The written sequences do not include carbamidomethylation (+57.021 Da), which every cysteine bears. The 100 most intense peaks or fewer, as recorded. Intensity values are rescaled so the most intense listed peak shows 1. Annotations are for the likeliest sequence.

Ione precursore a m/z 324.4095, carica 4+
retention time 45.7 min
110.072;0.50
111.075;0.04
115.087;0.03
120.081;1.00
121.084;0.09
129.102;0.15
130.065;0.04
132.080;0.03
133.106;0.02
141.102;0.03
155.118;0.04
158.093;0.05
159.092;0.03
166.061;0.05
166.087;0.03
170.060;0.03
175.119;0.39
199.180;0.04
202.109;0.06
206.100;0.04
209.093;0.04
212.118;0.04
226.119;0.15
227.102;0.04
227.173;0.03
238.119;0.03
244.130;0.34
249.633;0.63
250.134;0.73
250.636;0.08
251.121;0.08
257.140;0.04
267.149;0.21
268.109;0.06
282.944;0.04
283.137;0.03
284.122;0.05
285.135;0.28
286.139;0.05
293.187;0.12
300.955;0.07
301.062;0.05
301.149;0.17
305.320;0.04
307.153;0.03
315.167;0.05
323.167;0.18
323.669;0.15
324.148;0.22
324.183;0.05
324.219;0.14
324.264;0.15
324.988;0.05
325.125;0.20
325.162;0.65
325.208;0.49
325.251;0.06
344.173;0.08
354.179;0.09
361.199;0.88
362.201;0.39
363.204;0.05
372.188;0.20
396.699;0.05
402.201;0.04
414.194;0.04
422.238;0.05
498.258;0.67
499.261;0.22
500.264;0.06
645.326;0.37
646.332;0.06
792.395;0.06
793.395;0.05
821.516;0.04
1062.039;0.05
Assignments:
120.08	imm. F
361.20	y2
498.26	y3
249.63	y3(2+)
110.07	imm. H
362.20	y2 13C
175.12	y1
645.33	y4
244.13	b2
285.14	internal FH
499.26	y3 13C
324.15	internal HW
372.19	b4
301.15	b3
226.12	b2-H2O
121.08	imm. F 13C
354.18	b4-H2O
344.17	y2-NH3
500.26	y3 13C2
792.40	y5
646.33	y4 13C
284.12	b3-NH3
793.40	y5 13C
363.20	y2 13C2
158.09	y1-NH3
286.14	internal FH 13C
396.70	y5(2+)
257.14	internal FH-CO
227.10	b2-NH3
111.08	imm. H 13C
159.09	imm. W
283.14	b3-H2O
Best candidate: KDGAMFFHWR
Match confidence: almost certain
Modified residues: none | Mass error: +0.9 ppm | Matched intensity: 61% | Source protein: DNA methyltransferase 1-associated protein 1 (DMAP1, Q9NPF5) | Location: 106-115 | Protein's organism: Homo sapiens | Order taken from the database: K1-D2

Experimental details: organism=Homo sapiens. The sample was digested using trypsin. Fragmentation was carried out by HCD.